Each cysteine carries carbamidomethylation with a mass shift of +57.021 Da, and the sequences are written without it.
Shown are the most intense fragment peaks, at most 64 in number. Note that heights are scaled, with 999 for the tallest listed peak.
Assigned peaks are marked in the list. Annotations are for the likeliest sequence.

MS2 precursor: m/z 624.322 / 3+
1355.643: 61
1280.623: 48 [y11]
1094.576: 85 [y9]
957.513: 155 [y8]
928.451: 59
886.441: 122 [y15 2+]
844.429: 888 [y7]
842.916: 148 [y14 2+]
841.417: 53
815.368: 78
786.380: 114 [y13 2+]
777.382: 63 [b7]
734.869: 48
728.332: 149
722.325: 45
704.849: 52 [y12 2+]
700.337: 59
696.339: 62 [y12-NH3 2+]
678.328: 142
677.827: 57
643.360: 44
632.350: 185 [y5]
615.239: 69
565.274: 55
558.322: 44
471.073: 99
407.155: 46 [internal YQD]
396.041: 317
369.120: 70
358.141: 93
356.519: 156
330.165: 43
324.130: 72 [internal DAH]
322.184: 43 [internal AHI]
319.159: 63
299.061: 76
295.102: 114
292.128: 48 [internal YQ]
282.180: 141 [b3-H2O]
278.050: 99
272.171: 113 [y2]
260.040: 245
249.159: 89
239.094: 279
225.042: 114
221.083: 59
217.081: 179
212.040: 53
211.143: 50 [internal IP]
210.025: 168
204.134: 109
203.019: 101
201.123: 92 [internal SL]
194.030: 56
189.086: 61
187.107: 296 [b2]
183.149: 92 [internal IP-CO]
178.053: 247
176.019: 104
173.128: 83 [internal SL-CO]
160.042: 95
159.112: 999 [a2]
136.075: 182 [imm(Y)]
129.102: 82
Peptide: VSLYQDAHIPDNFVPR
Estimated probability: 99%
Modified residues: none
Chemical formula: C85H127N23O25
Theoretical neutral mass: 1869.9373 Da
Bond coverage: 10 of 15
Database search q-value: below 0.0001
Neutral mass: 1869.944 Da

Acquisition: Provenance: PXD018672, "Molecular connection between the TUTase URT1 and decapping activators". The sample material stems from Arabidopsis thaliana. Proteins were cut into peptides with trypsin.